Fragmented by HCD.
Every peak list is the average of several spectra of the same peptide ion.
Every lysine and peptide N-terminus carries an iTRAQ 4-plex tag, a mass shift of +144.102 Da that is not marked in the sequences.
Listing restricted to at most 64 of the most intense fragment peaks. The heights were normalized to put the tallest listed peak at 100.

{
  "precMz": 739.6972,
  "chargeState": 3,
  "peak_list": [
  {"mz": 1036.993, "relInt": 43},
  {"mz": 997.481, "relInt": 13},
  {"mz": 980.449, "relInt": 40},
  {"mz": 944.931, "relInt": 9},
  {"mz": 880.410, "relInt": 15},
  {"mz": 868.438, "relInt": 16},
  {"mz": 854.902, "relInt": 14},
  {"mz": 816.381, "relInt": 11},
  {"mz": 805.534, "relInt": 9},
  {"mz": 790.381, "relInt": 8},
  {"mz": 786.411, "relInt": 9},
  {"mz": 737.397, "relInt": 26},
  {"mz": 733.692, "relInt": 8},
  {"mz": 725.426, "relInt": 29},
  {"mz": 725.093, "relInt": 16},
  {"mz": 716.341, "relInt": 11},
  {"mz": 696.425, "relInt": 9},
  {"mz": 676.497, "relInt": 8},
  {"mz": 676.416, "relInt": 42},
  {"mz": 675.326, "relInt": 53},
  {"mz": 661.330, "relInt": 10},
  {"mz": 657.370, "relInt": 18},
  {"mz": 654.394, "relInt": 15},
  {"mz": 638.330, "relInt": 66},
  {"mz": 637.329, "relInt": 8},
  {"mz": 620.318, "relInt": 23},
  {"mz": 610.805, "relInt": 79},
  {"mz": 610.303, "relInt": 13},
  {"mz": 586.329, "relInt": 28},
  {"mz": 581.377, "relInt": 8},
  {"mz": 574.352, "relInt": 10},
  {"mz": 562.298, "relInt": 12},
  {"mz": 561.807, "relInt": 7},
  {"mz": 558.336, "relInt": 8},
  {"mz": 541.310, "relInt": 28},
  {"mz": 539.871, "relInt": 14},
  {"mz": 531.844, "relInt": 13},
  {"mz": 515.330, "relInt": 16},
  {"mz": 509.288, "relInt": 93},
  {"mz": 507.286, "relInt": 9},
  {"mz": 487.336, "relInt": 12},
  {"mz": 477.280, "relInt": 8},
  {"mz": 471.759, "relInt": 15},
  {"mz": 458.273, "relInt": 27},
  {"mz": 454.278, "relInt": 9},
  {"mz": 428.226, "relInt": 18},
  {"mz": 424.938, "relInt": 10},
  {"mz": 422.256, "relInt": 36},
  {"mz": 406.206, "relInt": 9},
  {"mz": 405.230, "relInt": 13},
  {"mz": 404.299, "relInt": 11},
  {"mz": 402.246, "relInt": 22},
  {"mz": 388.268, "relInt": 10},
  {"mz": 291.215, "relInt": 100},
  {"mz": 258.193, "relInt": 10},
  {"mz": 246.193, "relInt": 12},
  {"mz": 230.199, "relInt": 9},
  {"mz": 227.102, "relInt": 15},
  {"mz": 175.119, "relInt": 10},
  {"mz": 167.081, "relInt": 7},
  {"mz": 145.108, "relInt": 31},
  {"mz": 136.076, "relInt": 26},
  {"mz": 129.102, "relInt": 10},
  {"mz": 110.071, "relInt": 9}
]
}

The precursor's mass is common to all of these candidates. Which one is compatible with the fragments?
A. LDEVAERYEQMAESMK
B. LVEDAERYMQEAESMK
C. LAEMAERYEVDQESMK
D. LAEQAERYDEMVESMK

Option D: LAEQAERYDEMVESMK. The b and y ions that match come to 8 for A, 8 for B, 11 for C and 22 for D.

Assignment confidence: 99%
Identified fragments: imm(Y) at 136.08, intact tag at 145.11, a1 at 230.20, b1 at 258.19, y1 at 291.22, y2-NH3 at 405.23, y2 at 422.26, b3 at 458.27, b7²⁺ at 471.76, y3 at 509.29, a4 at 558.34, b4 at 586.33, b9²⁺ at 610.81, y4-H2O at 620.32, y4 at 638.33, b5 at 657.37, b10²⁺ at 675.33, y10²⁺ at 716.34, parent-H2O³⁺ at 733.69, y5 at 737.40, b6 at 786.41, b12²⁺ at 790.38, y12²⁺ at 816.38, b13²⁺ at 854.90, y6 at 868.44, y13²⁺ at 880.41, y14²⁺ at 944.93, y15²⁺ at 980.45, y7 at 997.48